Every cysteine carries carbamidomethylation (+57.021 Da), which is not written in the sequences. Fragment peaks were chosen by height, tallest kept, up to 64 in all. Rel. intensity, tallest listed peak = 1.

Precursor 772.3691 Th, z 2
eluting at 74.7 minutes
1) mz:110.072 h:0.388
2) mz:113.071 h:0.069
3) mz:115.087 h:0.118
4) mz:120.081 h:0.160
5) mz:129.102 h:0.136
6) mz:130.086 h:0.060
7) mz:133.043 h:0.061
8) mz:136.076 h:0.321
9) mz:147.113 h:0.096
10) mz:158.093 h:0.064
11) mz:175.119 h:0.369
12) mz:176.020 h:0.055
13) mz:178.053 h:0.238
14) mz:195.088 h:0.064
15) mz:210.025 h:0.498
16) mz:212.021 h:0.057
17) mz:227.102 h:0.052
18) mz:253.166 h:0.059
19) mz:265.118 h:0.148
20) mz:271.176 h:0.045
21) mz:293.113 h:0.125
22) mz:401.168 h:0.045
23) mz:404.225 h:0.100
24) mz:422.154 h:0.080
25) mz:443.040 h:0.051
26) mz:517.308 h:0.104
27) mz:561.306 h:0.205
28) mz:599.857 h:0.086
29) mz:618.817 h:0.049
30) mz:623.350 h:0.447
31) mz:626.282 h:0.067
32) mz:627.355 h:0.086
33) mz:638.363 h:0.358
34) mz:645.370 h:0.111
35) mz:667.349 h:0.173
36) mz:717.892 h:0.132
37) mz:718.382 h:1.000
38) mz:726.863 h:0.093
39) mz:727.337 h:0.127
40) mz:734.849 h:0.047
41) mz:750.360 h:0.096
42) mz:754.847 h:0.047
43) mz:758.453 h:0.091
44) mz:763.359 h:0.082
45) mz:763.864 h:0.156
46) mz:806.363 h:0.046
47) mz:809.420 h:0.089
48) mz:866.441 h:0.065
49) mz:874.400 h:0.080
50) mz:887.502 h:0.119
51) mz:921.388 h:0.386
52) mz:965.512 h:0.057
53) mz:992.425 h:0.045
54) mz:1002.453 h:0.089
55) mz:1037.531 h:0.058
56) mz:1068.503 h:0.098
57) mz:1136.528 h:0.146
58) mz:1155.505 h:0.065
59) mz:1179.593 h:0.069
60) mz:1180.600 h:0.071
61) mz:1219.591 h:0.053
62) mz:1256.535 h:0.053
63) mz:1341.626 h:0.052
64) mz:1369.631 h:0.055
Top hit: FCDRVQDAYTLR 99%
Chemical formula: C66H102N20O21S
Intensity explained: 31%
Cleavages seen: 9 of 11
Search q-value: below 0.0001
Source protein: Histidine ammonia-lyase (HAL, P42357)
Species: Homo sapiens
Order not shown by the fragments: F1-C2, Y9-T10
Peaks accounted for:
1) mz:110.072 h:0.388 id:?
2) mz:113.071 h:0.069 id:?
3) mz:115.087 h:0.118 id:?
4) mz:120.081 h:0.160 id:imm. F
5) mz:129.102 h:0.136 id:?
6) mz:130.086 h:0.060 id:?
7) mz:133.043 h:0.061 id:imm. C(cam)
8) mz:136.076 h:0.321 id:imm. Y
9) mz:147.113 h:0.096 id:?
10) mz:158.093 h:0.064 id:y1-NH3
11) mz:175.119 h:0.369 id:y1
12) mz:176.020 h:0.055 id:?
13) mz:178.053 h:0.238 id:?
14) mz:195.088 h:0.064 id:?
15) mz:210.025 h:0.498 id:?
16) mz:212.021 h:0.057 id:?
17) mz:227.102 h:0.052 id:?
18) mz:253.166 h:0.059 id:?
19) mz:265.118 h:0.148 id:?
20) mz:271.176 h:0.045 id:y2-NH3
21) mz:293.113 h:0.125 id:?
22) mz:401.168 h:0.045 id:?
23) mz:404.225 h:0.100 id:?
24) mz:422.154 h:0.080 id:?
25) mz:443.040 h:0.051 id:?
26) mz:517.308 h:0.104 id:?
27) mz:561.306 h:0.205 id:y9++
28) mz:599.857 h:0.086 id:?
29) mz:618.817 h:0.049 id:y10++
30) mz:623.350 h:0.447 id:y5
31) mz:626.282 h:0.067 id:?
32) mz:627.355 h:0.086 id:?
33) mz:638.363 h:0.358 id:?
34) mz:645.370 h:0.111 id:?
35) mz:667.349 h:0.173 id:?
36) mz:717.892 h:0.132 id:?
37) mz:718.382 h:1.000 id:?
38) mz:726.863 h:0.093 id:?
39) mz:727.337 h:0.127 id:?
40) mz:734.849 h:0.047 id:?
41) mz:750.360 h:0.096 id:?
42) mz:754.847 h:0.047 id:?
43) mz:758.453 h:0.091 id:?
44) mz:763.359 h:0.082 id:precursor-H2O++
45) mz:763.864 h:0.156 id:precursor-NH3++
46) mz:806.363 h:0.046 id:b6
47) mz:809.420 h:0.089 id:?
48) mz:866.441 h:0.065 id:y7
49) mz:874.400 h:0.080 id:?
50) mz:887.502 h:0.119 id:?
51) mz:921.388 h:0.386 id:b7
52) mz:965.512 h:0.057 id:y8
53) mz:992.425 h:0.045 id:b8
54) mz:1002.453 h:0.089 id:?
55) mz:1037.531 h:0.058 id:?
56) mz:1068.503 h:0.098 id:?
57) mz:1136.528 h:0.146 id:?
58) mz:1155.505 h:0.065 id:?
59) mz:1179.593 h:0.069 id:?
60) mz:1180.600 h:0.071 id:?
61) mz:1219.591 h:0.053 id:?
62) mz:1256.535 h:0.053 id:b10
63) mz:1341.626 h:0.052 id:a11
64) mz:1369.631 h:0.055 id:b11

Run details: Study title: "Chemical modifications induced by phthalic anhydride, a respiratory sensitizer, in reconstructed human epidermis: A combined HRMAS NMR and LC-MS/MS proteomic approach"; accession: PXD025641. The biological source of the sample is Homo sapiens. Protease: trypsin. The mass spectrometer was Q Exactive HF.